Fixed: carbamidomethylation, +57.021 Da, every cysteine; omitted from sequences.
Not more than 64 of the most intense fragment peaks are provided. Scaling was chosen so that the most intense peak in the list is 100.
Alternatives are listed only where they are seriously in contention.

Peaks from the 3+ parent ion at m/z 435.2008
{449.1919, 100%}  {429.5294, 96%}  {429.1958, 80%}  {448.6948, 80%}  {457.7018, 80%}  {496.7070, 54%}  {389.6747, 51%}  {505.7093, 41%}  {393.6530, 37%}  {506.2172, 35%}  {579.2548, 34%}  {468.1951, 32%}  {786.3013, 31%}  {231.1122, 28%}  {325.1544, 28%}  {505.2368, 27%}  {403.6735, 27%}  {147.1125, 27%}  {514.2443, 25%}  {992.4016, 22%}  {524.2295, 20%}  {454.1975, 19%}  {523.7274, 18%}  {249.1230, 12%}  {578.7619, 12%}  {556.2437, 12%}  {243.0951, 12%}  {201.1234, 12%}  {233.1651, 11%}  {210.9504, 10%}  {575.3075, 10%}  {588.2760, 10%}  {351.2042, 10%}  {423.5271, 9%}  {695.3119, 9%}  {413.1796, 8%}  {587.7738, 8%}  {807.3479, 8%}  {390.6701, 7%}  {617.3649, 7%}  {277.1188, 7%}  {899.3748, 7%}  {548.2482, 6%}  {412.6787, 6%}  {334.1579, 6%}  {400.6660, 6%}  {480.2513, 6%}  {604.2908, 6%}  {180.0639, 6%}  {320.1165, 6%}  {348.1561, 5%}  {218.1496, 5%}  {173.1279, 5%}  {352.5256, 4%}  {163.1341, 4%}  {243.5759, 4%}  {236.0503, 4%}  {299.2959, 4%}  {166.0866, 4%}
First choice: EFIPAVEEGFK and a calcium ion in place of two protons (+37.947 Da), position not fixed by the fragments
Est. probability: 90%
Source protein: Elongation factor G 2 (fusA2, Q6MP77)
Location: 539-549
Precursor neutral mass: 1302.581 Da
Fragment ions: {"147.1125": "y1", "249.1230": "a2", "277.1188": "b2", "351.2042": "y3", "400.6660": "y7-NH3(2+)", "429.1958": "parent-H2O(3+)", "429.5294": "parent-NH3(3+)", "448.6948": "y8-H2O(2+)", "449.1919": "y8-NH3(2+)", "457.7018": "y8(2+)", "480.2513": "y4", "505.2368": "y9-H2O(2+)", "514.2443": "y9(2+)", "587.7738": "y10(2+)", "588.2760": "y10(2+) M+1", "992.4016": "b9-H2O"}

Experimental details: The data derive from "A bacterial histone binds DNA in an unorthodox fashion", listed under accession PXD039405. The study tests whether the histone-fold protein Bd0055 is an abundant chromatin component in the predatory bacterium Bdellovibrio bacteriovorus. Label-free proteomics was done on whole cell extracts of attack-phase cells and on sucrose-gradient fractions (soluble top fraction versus nucleoid fraction) to measure protein abundance and nucleoid enrichment. This deposit holds whole cell extract runs and top-fraction runs, each in duplicate. The sample: organism: Bdellovibrio bacteriovorus; material: cells; extract: whole cell extract; method: Q Exactive, HCD, 120 min gradient. Cleavage enzyme: trypsin. Ions fragmented via HCD.